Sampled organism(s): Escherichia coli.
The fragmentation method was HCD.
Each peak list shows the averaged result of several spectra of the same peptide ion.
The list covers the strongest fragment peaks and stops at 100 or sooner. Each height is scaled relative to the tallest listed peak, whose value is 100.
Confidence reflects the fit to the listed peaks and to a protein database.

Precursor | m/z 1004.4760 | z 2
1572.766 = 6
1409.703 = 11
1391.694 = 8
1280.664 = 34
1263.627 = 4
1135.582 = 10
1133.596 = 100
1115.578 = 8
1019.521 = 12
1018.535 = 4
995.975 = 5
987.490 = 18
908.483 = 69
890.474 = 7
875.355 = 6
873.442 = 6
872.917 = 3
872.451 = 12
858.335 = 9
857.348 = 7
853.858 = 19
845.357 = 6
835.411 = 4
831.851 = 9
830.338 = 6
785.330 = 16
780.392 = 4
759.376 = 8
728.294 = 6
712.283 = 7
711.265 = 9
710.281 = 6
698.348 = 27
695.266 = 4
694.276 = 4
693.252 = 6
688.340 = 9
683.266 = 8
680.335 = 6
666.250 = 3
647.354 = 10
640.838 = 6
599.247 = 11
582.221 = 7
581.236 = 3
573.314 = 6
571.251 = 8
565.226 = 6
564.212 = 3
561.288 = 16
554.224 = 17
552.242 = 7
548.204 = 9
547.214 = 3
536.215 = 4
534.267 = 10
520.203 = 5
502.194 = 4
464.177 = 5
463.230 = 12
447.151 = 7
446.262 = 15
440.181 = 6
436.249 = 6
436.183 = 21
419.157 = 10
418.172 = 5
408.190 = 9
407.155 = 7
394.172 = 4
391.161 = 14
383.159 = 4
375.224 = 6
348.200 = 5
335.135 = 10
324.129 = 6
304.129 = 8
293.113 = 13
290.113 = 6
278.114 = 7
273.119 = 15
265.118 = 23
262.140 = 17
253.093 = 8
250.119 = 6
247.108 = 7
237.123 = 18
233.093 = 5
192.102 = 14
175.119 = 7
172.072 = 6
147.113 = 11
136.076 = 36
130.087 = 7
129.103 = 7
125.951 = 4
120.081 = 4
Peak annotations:
* 147.11 = y1
* 262.14 = y2
* 375.22 = y3
* 446.26 = y4
* 561.29 = y5
* 698.35 = y6
* 908.48 = y8
* 1133.60 = y10
* 1280.66 = y11
* 640.84 = y11 2+
* 1409.70 = y12
* 1572.77 = y13
* 265.12 = b2
* 436.18 = b4
* 599.25 = b5
* 728.29 = b6
* 875.36 = b7
* 129.10 = y1-H2O
* 130.09 = y1-NH3
* 680.34 = y6-H2O
* 890.47 = y8-H2O
* 1018.54 = y9-H2O
* 1019.52 = y9-NH3
* 1115.58 = y10-H2O
* 1263.63 = y11-NH3
* 1391.69 = y12-H2O
* 247.11 = b2-H2O
* 304.13 = b3-H2O
* 418.17 = b4-H2O
* 419.16 = b4-NH3
* 581.24 = b5-H2O
* 582.22 = b5-NH3
* 710.28 = b6-H2O
* 711.27 = b6-NH3
* 857.35 = b7-H2O
* 858.34 = b7-NH3
* 237.12 = a2
* 408.19 = a4
* 571.25 = a5
* 172.07 = GN internal
* 250.12 = NY-CO internal
* 253.09 = HD internal
* 273.12 = TGN internal
* 278.11 = NY internal
* 293.11 = YE internal
* 324.13 = HDA internal
* 335.14 = GNY internal
* 348.20 = PLH internal
* 407.16 = NYE internal
* 436.25 = PQPL internal
* 440.18 = YEF internal
* 463.23 = PLHD internal
* 464.18 = GNYE internal
* 534.27 = PLHDA internal
* 554.22 = NYEF internal
* 573.31 = PQPLH internal
* 647.35 = PLHDAL internal
* 688.34 = PQPLHD internal
* 120.08 = Imm-F
* 136.08 = Imm-Y
Peptide matches: {"YTGNYEFPQPLHDALDK": "secure, 99%"}
Modified residues: none
Elemental formula: C92H130N22O29
Share of listed intensity explained: 74%
Stretches of unproven order: Y1-T2, G3-N4, P8-Q9, P10-L11